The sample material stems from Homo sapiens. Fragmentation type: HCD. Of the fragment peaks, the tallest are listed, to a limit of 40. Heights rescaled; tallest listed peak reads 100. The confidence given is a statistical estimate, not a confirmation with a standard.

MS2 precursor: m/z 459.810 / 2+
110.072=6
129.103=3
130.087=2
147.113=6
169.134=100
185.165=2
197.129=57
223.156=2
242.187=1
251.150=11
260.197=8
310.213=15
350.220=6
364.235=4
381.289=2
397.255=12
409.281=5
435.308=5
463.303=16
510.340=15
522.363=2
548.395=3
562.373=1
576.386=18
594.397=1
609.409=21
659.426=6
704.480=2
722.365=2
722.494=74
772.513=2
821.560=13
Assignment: PVLVLHLK
Confidence: near certain, 99%
PTMs: none
Formula: C45H79N11O9
Calculated monoisotopic mass: 917.6062 Da
Matched intensity: 92%
Bonds covered: 7 of 7
Organism: Homo sapiens
Measured neutral mass: 917.605 Da
Matched peaks:
110.072: imm H
129.103: y1-18
130.087: y1-17
147.113: y1
169.134: a2
197.129: b2
223.156: LH-28 internal
242.187: y2-18
251.150: LH internal
260.197: y2
310.213: b3
350.220: VLH internal
364.235: LHL internal
381.289: a4
397.255: y3
409.281: b4
463.303: LVLH internal
510.340: y4
522.363: b5
609.409: y5
659.426: b6
722.494: y6
772.513: b7
821.560: y7